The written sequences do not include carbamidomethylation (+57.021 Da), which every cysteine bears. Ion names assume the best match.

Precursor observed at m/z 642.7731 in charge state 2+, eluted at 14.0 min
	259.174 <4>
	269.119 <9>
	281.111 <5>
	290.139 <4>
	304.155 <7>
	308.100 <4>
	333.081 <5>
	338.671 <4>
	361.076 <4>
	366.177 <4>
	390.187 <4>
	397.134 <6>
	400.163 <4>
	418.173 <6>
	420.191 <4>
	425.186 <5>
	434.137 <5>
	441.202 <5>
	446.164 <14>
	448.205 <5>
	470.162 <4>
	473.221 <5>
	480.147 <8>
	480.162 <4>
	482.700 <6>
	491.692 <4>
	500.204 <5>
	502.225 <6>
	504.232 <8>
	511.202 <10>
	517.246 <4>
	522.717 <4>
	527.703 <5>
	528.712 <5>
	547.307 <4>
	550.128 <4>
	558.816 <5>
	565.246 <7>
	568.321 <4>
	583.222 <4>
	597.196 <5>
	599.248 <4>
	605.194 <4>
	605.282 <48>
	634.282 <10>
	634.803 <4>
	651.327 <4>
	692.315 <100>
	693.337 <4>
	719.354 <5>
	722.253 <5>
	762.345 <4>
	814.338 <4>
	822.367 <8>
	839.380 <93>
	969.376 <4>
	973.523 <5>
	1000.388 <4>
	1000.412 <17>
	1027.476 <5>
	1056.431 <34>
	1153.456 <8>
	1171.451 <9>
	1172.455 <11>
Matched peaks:
y2+	304.155
y4+	504.232
y5+	605.282
y6+	692.315
y7+	839.380
y7++	420.191
y8++	500.204
y9+	1056.431
y9++	528.712
y10+	1171.451
b4+	446.164
y7-NH3+	822.367
y8-NH3++	491.692
y10-H2O+	1153.456
CF internal	308.100
DGC internal	333.081
DGCF internal	480.147
y10+ M+1	1172.455
Peptide call: LDGCFSTAEER
Conf.: confident
Other possibilities: -
PTMs: only the fixed ones; Bond coverage: 8 of 10

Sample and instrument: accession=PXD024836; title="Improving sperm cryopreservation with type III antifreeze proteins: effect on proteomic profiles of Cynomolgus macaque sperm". Sample details: organism: Macaca fascicularis; material: sperm. The digest was prepared with trypsin. The spectra were recorded on timsTOF Pro.